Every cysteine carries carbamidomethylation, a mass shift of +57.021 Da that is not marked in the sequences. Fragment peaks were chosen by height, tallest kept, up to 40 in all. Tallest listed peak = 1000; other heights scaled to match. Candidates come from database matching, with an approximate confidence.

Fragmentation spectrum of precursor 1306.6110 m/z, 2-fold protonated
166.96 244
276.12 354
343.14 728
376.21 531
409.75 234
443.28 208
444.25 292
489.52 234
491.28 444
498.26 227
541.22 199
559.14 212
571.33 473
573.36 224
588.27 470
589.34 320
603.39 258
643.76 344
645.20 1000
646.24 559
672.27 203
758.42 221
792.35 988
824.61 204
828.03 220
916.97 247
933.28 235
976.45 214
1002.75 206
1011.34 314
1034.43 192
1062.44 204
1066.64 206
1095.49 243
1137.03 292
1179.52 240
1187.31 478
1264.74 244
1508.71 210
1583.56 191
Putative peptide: TIQFVLTDADGNTSDEIFGPDSGGR
Posterior probability: 0.90
Could also be: none found
Modified residues: none; Precursor mass error: +1.4 ppm; Matched intensity: 44%; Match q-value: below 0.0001
Ion assignments:
* 343.14 = b3+
* 376.21 = y4+
* 491.28 = y5+
* 571.33 = b5-H2O+
* 588.27 = y6+
* 645.20 = y7+
* 646.24 = y7+ iso1
* 792.35 = y8+
* 1034.43 = y10+
* 1062.44 = y21++
* 1508.71 = y15+

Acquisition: The biological material was derived from Trichodesmium erythraeum IMS101. Sample details: strain: IMS101. Cleavage enzyme: trypsin. Data were collected on Orbitrap Fusion. Low-resolution MS/MS; allow 0.5 m/z on fragment masses.